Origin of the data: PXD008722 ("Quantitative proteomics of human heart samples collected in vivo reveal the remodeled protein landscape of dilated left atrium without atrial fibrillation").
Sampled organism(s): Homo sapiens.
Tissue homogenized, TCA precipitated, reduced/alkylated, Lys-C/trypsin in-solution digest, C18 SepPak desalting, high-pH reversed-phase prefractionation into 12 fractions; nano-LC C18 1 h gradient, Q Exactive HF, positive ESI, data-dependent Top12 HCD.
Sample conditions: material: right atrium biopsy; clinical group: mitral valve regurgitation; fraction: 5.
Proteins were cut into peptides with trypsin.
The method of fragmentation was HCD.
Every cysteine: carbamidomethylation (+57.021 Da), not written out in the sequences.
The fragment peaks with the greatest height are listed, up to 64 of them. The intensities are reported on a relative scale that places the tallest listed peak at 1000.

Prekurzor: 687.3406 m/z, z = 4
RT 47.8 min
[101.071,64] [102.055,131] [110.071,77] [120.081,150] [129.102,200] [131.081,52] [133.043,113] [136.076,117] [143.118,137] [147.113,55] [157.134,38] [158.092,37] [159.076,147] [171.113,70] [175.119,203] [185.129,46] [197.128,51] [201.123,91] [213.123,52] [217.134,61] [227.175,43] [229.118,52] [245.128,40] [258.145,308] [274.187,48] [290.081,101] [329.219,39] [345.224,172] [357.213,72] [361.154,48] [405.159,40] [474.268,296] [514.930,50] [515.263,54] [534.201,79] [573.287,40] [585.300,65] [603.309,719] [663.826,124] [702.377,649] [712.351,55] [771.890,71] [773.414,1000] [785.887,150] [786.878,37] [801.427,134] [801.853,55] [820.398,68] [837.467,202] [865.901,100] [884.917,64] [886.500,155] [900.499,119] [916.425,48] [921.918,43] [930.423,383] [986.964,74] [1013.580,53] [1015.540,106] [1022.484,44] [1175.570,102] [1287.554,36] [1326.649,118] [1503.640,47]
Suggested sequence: TGVVTDGVKHSMNPFCEIAVEEAVR via the M+1 peak - 99%
Modified residues: only the fixed ones
Elemental formula: C117H189N33O39S2
Calculated monoisotopic mass: 2744.3262 Da
Bond coverage: 16 of 24
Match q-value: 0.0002
Protein: Electron transfer flavoprotein subunit beta (ETFB, P38117)
Taxon: Homo sapiens
Neutral mass: 2745.333 Da (M+1 peak)
Fragment matches: 175.119 (y1), 274.187 (y2), 345.224 (y3), 474.268 (y4), 603.309 (y5), 702.377 (y6), 773.414 (y7), 886.500 (y8), 1015.540 (y9), 1175.570 (y10), 159.076 (b2), 258.145 (b3), 357.213 (b4), 573.287 (b6), 1326.649 (b13), 663.826 (b13(2+)), 712.351 (b14(2+)), 785.887 (b15(2+)), 865.901 (b16(2+)), 930.423 (b17(2+)), 986.964 (b18(2+)), 1022.484 (b19(2+)), 158.092 (y1-NH3), 585.300 (y5-H2O), 921.918 (b17-NH3(2+)), 131.081 (a2), 329.219 (a4), 143.118 (internal AV-CO), 157.134 (internal IA-CO), 171.113 (internal AV), 185.129 (internal IA), 201.123 (internal VT), 217.134 (internal PF-CO), 229.118 (internal VE), 245.128 (internal PF), 290.081 (internal CE), 405.159 (internal PFC), 534.201 (internal PFCE), 102.055 (imm E), 110.071 (imm H), 120.081 (imm F), 133.043 (imm C(cam))